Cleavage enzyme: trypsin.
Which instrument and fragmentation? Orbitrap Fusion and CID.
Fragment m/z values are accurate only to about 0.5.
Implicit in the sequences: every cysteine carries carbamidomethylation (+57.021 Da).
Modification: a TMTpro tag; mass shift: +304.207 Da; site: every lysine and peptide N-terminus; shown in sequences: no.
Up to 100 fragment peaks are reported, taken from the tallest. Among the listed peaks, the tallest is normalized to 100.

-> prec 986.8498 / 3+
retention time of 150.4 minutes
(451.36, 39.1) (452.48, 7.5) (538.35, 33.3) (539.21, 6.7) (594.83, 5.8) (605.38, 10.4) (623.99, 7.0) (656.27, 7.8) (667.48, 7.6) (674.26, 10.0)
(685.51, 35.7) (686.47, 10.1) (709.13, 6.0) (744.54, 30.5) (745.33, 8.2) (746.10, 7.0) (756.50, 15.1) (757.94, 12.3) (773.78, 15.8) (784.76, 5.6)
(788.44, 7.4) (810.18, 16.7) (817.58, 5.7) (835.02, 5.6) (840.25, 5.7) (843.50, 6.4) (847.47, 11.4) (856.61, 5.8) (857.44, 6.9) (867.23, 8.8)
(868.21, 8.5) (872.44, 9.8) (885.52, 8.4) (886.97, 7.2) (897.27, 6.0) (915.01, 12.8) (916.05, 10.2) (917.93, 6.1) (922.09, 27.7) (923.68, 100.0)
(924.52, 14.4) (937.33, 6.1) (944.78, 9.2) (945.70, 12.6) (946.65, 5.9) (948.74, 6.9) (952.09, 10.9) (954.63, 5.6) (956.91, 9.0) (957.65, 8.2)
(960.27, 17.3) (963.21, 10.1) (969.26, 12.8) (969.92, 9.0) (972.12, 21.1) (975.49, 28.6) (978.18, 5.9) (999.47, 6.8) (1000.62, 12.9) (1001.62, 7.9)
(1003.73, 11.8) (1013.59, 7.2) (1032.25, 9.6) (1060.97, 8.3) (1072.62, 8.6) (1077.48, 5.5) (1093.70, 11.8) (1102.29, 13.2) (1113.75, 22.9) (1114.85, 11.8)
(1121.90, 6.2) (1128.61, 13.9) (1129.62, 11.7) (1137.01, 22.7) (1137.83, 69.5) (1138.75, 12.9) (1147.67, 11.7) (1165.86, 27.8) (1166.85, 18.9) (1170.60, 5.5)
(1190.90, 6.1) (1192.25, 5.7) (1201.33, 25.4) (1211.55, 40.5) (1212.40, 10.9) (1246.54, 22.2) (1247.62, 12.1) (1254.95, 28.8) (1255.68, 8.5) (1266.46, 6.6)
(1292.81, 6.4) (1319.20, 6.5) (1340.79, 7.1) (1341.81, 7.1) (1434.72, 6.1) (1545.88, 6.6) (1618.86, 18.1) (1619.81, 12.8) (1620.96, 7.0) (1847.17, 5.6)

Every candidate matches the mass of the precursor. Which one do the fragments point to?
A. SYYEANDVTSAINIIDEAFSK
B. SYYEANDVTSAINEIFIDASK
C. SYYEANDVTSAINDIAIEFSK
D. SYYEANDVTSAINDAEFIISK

It's A: SYYEANDVTSAINIIDEAFSK. Matched b and y ions stand at 15 for A, 10 for B, 11 for C and 10 for D.

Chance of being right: 99%
Ion assignments: y1 451.36; y1 M+1 452.48; y2 538.35; y2 M+1 539.21; y3-H2O 667.48; y3 685.51; y3 M+1 686.47; b11-H2O++ 744.54; y4 756.50; b12++ 810.18; b4 847.47; b13++ 867.23; y5 885.52; b14++ 923.68; y6 1000.62; y6 M+1 1001.62; b17++ 1102.29; y7 1113.75; y7 M+1 1114.85; b18-H2O++ 1128.61; b18++ 1137.83; b7 1147.67; b19++ 1211.55; b8 1246.54; b8 M+1 1247.62; b20++ 1254.95; y9 1340.79; y9 M+1 1341.81; b10 1434.72; b12 1618.86; b12 M+1 1619.81